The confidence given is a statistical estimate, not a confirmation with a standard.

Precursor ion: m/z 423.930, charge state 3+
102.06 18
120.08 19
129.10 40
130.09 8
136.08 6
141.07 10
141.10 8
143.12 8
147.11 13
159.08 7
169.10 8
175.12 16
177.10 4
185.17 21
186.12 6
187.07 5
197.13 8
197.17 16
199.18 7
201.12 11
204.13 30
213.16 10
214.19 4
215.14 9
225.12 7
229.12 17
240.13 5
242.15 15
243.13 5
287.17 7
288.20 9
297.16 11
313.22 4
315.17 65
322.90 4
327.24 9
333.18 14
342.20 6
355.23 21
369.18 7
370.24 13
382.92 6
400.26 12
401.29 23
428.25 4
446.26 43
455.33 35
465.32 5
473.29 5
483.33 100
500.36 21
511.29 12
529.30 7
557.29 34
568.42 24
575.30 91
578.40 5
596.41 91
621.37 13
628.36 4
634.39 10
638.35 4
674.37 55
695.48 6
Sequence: KLAGILVELT[Formyl]GK
Confidence in the match: 0.90
Molecular formula: C58H104N14O17; Monoisotopic mass: 1268.7704 Da; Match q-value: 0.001; From protein: Bifunctional ligase/repressor BirA (birA, P06709)
Peak labels: y1 +K at 147.11; y2 +G at 204.13; y3 +T[Formyl] at 333.18; y4 +L at 446.26; y5 +E at 575.30; y6 +V at 674.37; b3 +KLA at 313.22; b4 +G at 370.24; b5 +I at 483.33; b6 +L at 596.41; b7 +V at 695.48; y1-H2O at 129.10; y1-NH3 at 130.09; y2-H2O at 186.12; y3-H2O at 315.17; y4-H2O at 428.25; y5-H2O at 557.29; b5-H2O at 465.32; b6-H2O at 578.40; a2 at 214.19; a5 at 455.33; a6 at 568.42; internal T[Formyl]G-CO at 159.08; internal LV-CO at 185.17; internal T[Formyl]G at 187.07; internal VE-CO at 201.12; internal LV at 213.16; internal EL-CO at 215.14; internal EL-H2O at 225.12; internal VE at 229.12; internal LAG at 242.15; internal EL at 243.13; internal LVE at 342.20; internal LAGI at 355.23; immonium E at 102.06

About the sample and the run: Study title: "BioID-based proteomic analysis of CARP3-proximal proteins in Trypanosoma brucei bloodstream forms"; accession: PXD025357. The sample derives from Trypanosoma brucei. Recorded for this sample: material: cells; time: bloodstream form. The protein sample was treated with trypsin for digestion. The instrument in this experiment was Q Exactive. The peak lists were processed by MaxQuant, which moves fragments of known charge to their 1+ m/z.